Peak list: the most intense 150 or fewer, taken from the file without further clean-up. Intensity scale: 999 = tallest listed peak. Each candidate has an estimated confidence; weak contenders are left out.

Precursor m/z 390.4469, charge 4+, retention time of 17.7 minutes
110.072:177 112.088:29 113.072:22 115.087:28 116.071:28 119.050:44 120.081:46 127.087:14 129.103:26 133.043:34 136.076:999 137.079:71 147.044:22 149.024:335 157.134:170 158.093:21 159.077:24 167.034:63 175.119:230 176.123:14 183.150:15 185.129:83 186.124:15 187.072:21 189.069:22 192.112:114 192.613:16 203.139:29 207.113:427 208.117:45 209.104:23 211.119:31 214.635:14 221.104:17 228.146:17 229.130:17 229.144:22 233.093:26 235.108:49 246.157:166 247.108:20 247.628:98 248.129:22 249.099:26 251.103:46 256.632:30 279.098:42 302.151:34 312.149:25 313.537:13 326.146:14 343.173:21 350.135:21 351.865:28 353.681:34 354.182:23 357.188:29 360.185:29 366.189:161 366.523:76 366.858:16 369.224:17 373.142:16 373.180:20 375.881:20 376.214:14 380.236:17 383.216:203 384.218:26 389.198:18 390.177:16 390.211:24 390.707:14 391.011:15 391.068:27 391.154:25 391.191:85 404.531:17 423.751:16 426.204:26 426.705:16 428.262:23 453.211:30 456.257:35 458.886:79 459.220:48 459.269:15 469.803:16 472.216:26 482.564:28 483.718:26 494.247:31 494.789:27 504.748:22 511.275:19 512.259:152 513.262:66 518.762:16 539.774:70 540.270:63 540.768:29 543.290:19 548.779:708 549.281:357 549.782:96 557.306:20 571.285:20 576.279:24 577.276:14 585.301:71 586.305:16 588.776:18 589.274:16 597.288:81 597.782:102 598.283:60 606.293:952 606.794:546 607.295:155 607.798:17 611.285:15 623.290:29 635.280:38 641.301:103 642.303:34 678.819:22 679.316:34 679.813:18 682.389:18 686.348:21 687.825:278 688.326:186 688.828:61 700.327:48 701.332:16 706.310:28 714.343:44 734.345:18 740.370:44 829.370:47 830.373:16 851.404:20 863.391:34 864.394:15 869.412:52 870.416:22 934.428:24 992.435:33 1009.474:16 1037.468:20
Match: IAYDAREVEEHAR
Match probability: 99%
Formula: C66H103N21O23; Calculated monoisotopic mass: 1557.7536 Da; Cleavages seen: 11 of 12; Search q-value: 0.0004
Peak identities: {"110.072": "imm H", "112.088": "imm R-NH3", "136.076": "imm Y", "137.079": "imm Y+i", "157.134": "a(2)", "158.093": "y(1)-NH3", "159.077": "int. DA-CO", "175.119": "y(1)", "176.123": "y(1)+i", "185.129": "b(2)", "187.072": "int. DA", "192.112": "y(3)²⁺", "192.613": "y(3)²⁺+i", "207.113": "int. AY-CO", "208.117": "int. AY-CO+i", "209.104": "int. HA", "228.146": "y(2)-H2O", "229.130": "y(2)-NH3", "235.108": "int. AY", "246.157": "y(2)", "247.628": "y(4)-H2O²⁺", "248.129": "y(4)-H2O²⁺+i", "251.103": "int. YD-CO", "256.632": "y(4)²⁺", "279.098": "int. YD", "312.149": "y(5)-H2O²⁺", "343.173": "int. DAR", "350.135": "int. AYD", "357.188": "int. ARE", "366.189": "y(9)³⁺", "366.523": "y(9)³⁺+i", "366.858": "y(9)³⁺+2i", "383.216": "y(3)", "384.218": "y(3)+i", "404.531": "y(10)³⁺", "426.204": "y(7)-H2O²⁺", "426.705": "y(7)-H2O²⁺+i", "456.257": "int. AREV", "458.886": "y(11)³⁺", "459.220": "y(11)³⁺+i", "472.216": "int. DARE", "482.564": "y(12)³⁺", "494.247": "y(4)-H2O", "504.748": "y(8)-NH3²⁺", "512.259": "y(4)", "513.262": "y(4)+i", "539.774": "y(9)-H2O²⁺", "548.779": "y(9)²⁺", "549.281": "y(9)²⁺+i", "549.782": "y(9)²⁺+2i", "588.776": "b(10)²⁺", "589.274": "b(10)²⁺+i", "597.288": "y(10)-H2O²⁺", "597.782": "y(10)-NH3²⁺", "598.283": "y(10)-NH3²⁺+i", "606.293": "y(10)²⁺", "606.794": "y(10)²⁺+i", "607.295": "y(10)²⁺+2i", "607.798": "y(10)²⁺+3i", "623.290": "y(5)-H2O", "641.301": "y(5)", "642.303": "y(5)+i", "678.819": "y(11)-H2O²⁺", "679.316": "y(11)-NH3²⁺", "679.813": "y(11)-NH3²⁺+i", "687.825": "y(11)²⁺", "688.326": "y(11)²⁺+i", "688.828": "y(11)²⁺+2i", "714.343": "y(12)-H2O²⁺", "740.370": "y(6)", "851.404": "y(7)-H2O", "869.412": "y(7)", "870.416": "y(7)+i"}

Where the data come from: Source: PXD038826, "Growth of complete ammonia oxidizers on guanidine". The sample analysed here came from Candidatus Nitrospira inopinata. Peptides were generated by digestion with trypsin. Instrument: Q Exactive HF; fragmentation: HCD.